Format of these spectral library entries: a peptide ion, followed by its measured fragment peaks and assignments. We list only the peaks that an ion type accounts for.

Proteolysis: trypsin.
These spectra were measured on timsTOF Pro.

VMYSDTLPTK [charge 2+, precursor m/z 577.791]
248.159	132	y2
304.112	129	internal SDT
327.199	49	y3-H2O
345.211	999	y3
366.127	91	internal YSD
417.198	46	internal SDTL
440.283	73	y4-H2O
458.294	129	y4
467.173	238	internal YSDT
559.344	234	y5
674.366	134	y6
743.388	95	y7-H2O
761.404	815	y7
906.456	49	y8-H2O
924.466	598	y8
1055.504	253	y9
Conf.: near certain

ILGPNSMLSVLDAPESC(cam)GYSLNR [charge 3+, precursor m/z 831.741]
300.152	20	internal LDA
415.215	21	internal SVLD
489.273	74	y4
495.291	18	b5
582.328	25	b6
652.336	49	y5
709.360	158	y6
713.364	103	b7
826.448	128	b8
869.392	131	y7
895.467	135	b9-H2O
913.479	97	b9
956.421	140	y8
994.540	94	b10-H2O
1012.542	99	b10
1085.461	114	y9
1125.630	41	b11
1182.517	999	y10
1240.657	49	b12
1253.560	100	y11
1311.690	46	b13
1368.578	34	y12
1481.667	24	y13
Conf.: near certain

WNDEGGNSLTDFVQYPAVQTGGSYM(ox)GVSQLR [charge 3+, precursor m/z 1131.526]
396.223	80	internal PAVQ
503.294	123	y4
545.199	75	b4
659.378	101	y6
749.870	53	y14++
773.282	46	b7
806.420	76	y7
956.380	50	b9-NH3
969.477	139	y8
973.399	117	b9
1056.510	67	y9
1170.550	154	y11
1271.604	229	y12
1399.660	380	y13
1435.608	173	b13
1563.673	80	b14
1666.816	999	y16
1726.735	128	b15
1829.880	485	y17
1894.819	54	b17
1957.935	334	y18
1993.885	145	b18
2057.016	173	y19
2420.151	131	y22
Conf.: near certain

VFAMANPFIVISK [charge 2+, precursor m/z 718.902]
219.147	98	a2
234.142	73	y2
247.142	130	b2
274.121	115	internal AMA
318.179	330	b3
347.229	114	y3
421.189	208	internal FAMA
446.296	149	y4
457.277	69	internal PFIV
559.382	110	y5
570.362	141	internal PFIVI
706.444	114	y6
803.500	999	y7
917.544	571	y8
988.583	762	y9
991.505	107	b9
1119.622	169	y10
1190.657	199	y11
Conf.: near certain